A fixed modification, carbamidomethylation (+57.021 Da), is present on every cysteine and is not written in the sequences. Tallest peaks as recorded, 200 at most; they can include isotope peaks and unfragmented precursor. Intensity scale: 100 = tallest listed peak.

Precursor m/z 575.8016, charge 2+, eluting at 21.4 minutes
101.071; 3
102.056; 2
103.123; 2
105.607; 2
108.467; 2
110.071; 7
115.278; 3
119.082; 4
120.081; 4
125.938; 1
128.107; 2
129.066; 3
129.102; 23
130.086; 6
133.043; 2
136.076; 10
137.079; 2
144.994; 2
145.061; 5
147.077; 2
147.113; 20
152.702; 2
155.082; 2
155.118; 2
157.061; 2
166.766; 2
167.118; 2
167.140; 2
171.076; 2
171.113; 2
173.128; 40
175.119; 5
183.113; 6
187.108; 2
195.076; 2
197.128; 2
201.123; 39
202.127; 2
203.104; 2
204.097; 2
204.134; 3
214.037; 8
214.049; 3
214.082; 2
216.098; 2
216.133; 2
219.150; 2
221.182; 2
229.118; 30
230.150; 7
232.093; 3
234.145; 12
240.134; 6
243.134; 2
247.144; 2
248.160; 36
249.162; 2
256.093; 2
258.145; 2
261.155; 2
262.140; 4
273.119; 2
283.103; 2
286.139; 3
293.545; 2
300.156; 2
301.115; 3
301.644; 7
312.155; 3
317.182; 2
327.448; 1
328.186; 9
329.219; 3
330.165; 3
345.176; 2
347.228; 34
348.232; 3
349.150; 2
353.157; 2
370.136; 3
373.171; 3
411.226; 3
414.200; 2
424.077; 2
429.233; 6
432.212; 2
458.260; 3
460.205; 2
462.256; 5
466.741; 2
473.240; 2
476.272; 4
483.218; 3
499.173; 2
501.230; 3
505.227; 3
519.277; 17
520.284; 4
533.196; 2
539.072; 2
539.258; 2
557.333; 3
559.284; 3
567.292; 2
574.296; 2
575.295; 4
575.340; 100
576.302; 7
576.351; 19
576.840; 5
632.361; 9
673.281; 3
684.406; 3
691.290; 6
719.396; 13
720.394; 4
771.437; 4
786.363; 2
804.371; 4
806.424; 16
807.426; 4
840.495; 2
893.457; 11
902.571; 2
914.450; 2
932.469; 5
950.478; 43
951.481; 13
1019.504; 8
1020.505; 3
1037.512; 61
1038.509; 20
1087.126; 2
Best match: ISGSSSLGDISK, firm, 99%
Modified residues: none; Calculated mass: 1149.5877 Da; Precursor error: +0.8 ppm; Explained intensity: 57%; Bond coverage: 11 of 11
Fragment matches:
147.113: y1
234.145: y2
347.228: y3
462.256: y4
519.277: y5
632.361: y6
719.396: y7
806.424: y8
893.457: y9
950.478: y10
1037.512: y11
201.123: b2
258.145: b3
345.176: b4
432.212: b5
804.371: b9
129.102: y1-18
130.086: y1-17
216.133: y2-18
329.219: y3-18
932.469: y10-18
466.741: y10-18^2
1019.504: y11-18
183.113: b2-18
240.134: b3-18
414.200: b5-18
501.230: b6-18
786.363: b9-18
173.128: a2
230.150: a3
317.182: a4
567.292: precursor-17^2
145.061: int SG
171.113: int LG
214.082: int SGS-18
229.118: int DI
232.093: int SGS
286.139: int LGD
373.171: int SLGD
202.127: b2 13C
348.232: y3 13C
520.284: y5 13C
720.394: y7 13C
807.426: y8 13C
951.481: y10 13C
1020.505: y11-18 13C
1038.509: y11 13C

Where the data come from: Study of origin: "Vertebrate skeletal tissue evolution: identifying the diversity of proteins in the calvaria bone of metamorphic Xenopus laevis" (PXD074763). Derived from Xenopus laevis. Stage NF60 calvaria cleaned with collagenase/trypsin and dried, chondroitinase-treated, then extracted sequentially with 4 M guanidine (E1) and 0.5 M EDTA (E2). SP3 cleanup and trypsin digestion, reversed-phase nanoLC on UltiMate 3000 with Q Exactive HF-X, HCD. The protein sample was treated with trypsin for digestion. Peptides were fragmented with HCD and the spectra were recorded on Q Exactive HF-X.